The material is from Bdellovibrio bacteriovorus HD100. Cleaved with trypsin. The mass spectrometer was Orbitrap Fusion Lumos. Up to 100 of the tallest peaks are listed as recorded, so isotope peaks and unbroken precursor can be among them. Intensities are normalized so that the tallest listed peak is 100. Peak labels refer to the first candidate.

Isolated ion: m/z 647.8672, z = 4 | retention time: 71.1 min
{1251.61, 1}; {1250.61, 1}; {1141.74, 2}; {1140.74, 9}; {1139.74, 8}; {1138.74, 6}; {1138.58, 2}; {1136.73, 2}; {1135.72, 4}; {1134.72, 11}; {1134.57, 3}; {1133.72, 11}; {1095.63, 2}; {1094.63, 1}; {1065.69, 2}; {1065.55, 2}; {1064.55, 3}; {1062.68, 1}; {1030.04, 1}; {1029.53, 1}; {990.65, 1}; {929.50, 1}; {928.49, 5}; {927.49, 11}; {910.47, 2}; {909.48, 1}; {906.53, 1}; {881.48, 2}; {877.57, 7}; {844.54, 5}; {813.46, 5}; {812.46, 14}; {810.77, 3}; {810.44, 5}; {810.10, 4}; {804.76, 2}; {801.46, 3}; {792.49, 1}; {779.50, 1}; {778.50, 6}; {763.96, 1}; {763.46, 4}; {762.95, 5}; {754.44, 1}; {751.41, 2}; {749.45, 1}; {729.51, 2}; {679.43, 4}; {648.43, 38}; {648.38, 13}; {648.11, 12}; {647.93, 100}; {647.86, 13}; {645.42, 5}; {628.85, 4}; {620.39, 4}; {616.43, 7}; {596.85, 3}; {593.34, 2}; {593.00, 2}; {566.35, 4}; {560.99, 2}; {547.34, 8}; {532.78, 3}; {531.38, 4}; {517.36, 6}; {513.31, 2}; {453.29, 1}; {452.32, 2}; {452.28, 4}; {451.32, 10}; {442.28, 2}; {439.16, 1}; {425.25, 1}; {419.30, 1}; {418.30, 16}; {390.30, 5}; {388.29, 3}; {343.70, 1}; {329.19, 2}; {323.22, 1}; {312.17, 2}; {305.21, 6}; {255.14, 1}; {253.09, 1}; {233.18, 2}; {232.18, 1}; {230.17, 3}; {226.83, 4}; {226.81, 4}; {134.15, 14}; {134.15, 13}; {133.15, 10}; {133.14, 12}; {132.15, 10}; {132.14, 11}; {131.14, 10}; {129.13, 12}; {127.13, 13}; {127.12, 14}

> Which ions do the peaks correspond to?
329.19 [y3 +GPR]; 442.28 [y4 +I]; 513.31 [y5 +A]; 812.46 [y8 +GEL]; 927.49 [y9 +D]; 1064.55 [y10 +H]; 532.78 [y10²⁺]; 1250.61 [y12 +GE]; 1029.53 [y16²⁺]; 418.30 [b1 +[TMTpro]-L]; 531.38 [b2 +I]; 645.42 [b3 +N]; 792.49 [b4 +F]; 906.53 [b5 +N]; 762.95 [b8²⁺ +K[TMTpro]GE]; 593.00 [b10³⁺ +HD]; 255.14 [y2-NH3]; 312.17 [y3-NH3]; 425.25 [y4-NH3]; 909.48 [y9-H2O]; 754.44 [b8-NH3²⁺]; 390.30 [a1]; 647.86 [prec⁴⁺]; 439.16 [int(GEHD)]; 305.21 [tag ion]; 127.12 [reporter]; 127.13 [reporter]; 129.13 [reporter]; 131.14 [reporter]; 132.14 [reporter]; 132.15 [reporter]; 133.14 [reporter]; 133.15 [reporter]; 134.15 [reporter]; 134.15 [reporter]; 419.30 [b1 iso1]; 593.34 [b10³⁺ iso1]; 648.11 [prec⁴⁺ iso1]; 763.46 [b8²⁺ iso1]; 763.96 [b8²⁺ iso2]; 813.46 [y8 iso1]; 928.49 [y9 iso1]; 929.50 [y9 iso2]; 1030.04 [y16²⁺ iso1]; 1065.55 [y10 iso1]; 1251.61 [y12 iso1]

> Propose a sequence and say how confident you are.
[TMTpro]-LINFNK[TMTpro]GEHDGELAIGPR
Assignment confidence: 0.99